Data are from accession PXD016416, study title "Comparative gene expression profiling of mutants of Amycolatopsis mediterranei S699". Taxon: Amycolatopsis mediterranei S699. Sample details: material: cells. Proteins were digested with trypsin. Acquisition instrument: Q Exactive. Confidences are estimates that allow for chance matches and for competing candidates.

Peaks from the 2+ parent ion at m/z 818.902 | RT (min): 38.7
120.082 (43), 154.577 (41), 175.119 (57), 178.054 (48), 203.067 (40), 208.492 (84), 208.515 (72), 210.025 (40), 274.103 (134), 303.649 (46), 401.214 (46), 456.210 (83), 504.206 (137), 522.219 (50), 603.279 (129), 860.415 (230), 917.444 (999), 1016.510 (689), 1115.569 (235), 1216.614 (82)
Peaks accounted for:
120.082: Imm-F
175.119: y1
203.067: b2
274.103: b3
504.206: b5-H2O
522.219: b5
603.279: b6-H2O
860.415: y9
917.444: y10
1016.510: y11
1115.569: y12
1216.614: y13
Possible peptides:
1. SDAFTVVGGGD[Carbamidomethyl]SAAAVR | 0.65
Neutral mass: 1635.789 Da